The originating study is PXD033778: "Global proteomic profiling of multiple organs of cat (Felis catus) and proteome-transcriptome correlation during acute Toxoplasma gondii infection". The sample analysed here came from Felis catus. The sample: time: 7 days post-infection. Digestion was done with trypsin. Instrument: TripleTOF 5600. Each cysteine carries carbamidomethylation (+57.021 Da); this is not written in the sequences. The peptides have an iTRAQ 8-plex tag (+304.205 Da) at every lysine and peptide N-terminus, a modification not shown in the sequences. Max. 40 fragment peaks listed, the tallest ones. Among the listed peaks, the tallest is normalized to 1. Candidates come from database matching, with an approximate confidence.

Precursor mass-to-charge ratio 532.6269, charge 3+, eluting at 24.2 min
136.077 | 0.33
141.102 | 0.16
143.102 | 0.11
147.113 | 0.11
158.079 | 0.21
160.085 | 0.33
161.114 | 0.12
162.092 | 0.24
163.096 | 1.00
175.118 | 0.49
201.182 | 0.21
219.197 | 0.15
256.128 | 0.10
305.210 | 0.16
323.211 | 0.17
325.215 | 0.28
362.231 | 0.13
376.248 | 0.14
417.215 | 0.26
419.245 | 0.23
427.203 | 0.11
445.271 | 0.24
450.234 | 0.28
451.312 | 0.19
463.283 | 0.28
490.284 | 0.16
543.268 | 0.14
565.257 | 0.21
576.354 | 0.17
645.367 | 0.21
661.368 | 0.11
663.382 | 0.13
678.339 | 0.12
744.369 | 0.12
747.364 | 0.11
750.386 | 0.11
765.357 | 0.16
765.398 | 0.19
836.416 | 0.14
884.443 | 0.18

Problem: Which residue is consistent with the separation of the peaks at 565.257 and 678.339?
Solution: A gap of 113.082 fits leucine or isoleucine (L/I), residue mass 113.084.

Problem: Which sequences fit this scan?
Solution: GTISPASLDTSSR
Estimated probability: 0.90
Competing matches: none found

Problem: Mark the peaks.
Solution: [(175.118, "y(1)"), (256.128, "int(SPA)"), (305.210, "cleaved tag"), (362.231, "b(1)"), (445.271, "b(2)-H2O"), (450.234, "y(4)"), (463.283, "b(2)"), (565.257, "y(5)"), (678.339, "y(6)"), (747.364, "y(7)-H2O"), (836.416, "y(8)")]

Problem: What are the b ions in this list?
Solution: b1 and b2.

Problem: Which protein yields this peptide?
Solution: SRCR domain-containing protein (CD163, A0ABI7XY34), residues 901 to 913.

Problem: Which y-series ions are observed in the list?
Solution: y1, y4, y5, y6 and y8.